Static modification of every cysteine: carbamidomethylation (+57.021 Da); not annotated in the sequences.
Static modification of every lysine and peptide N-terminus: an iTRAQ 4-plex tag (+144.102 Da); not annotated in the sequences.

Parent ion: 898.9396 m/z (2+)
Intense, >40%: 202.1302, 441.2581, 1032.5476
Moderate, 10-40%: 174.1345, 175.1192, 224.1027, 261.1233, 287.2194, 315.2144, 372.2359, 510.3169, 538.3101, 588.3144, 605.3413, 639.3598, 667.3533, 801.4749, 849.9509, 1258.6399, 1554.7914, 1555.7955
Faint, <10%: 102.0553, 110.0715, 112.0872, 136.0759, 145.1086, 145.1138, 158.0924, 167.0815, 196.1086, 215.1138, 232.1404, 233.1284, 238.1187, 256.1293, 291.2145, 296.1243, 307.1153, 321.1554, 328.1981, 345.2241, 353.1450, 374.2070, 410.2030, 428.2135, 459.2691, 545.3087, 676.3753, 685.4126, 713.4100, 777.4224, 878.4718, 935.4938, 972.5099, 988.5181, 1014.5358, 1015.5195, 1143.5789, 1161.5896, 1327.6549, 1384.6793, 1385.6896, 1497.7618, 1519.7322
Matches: {"GLGS[Phospho]PEPGTTAPYLGR": "firm"}
Modifications: phosphorylation on S4
Molecular formula: C73[13C]3H122N20[15N]O27P
Calculated monoisotopic mass: 1795.8628 Da
Matched intensity: 78%
Cleavages seen: 14 of 15
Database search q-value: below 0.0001
Source protein: Palmitoyltransferase ZDHHC5 (Zdhhc5, Q8VDZ4)
Position in protein: 618-633
Order not fixed by the main ion series: P12-Y13
Explained peaks: 102.0553 = imm E; 112.0872 = imm R-NH3; 136.0759 = imm Y; 145.1086 = intact tag; 158.0924 = y1-NH3; 174.1345 = a1; 175.1192 = y1; 202.1302 = b1; 215.1138 = y2-NH3; 232.1404 = y2; 233.1284 = internal-PY-CO; 238.1187 = internal-PGT-H2O; 256.1293 = internal-PGT; 261.1233 = internal-PY; 287.2194 = a2; 315.2144 = b2; 328.1981 = y3-NH3; 345.2241 = y3; 372.2359 = b3; 374.2070 = internal-PYL; 428.2135 = internal-PGTTA; 441.2581 = b4-H3PO4; 538.3101 = b5-H3PO4; 588.3144 = y5-NH3; 605.3413 = y5; 667.3533 = b6-H3PO4; 676.3753 = y6; 777.4224 = y7; 849.9509 = parent-H3PO4^2; 878.4718 = y8; 935.4938 = y9; 1014.5358 = y10-H2O; 1015.5195 = y10-NH3; 1032.5476 = y10; 1143.5789 = y11-H2O; 1161.5896 = y11; 1258.6399 = y12; 1327.6549 = y13-H3PO4; 1384.6793 = y14-H3PO4; 1385.6896 = y14-H3PO4 isotope; 1497.7618 = y15-H3PO4

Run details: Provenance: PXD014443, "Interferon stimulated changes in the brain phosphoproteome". Material from Mus musculus was analysed. Sample details: material: primary astrocytes; extract: singly phosphorylated peptides; fraction: 2. The sample was digested using trypsin. Measurements were performed with Q Exactive as the instrument.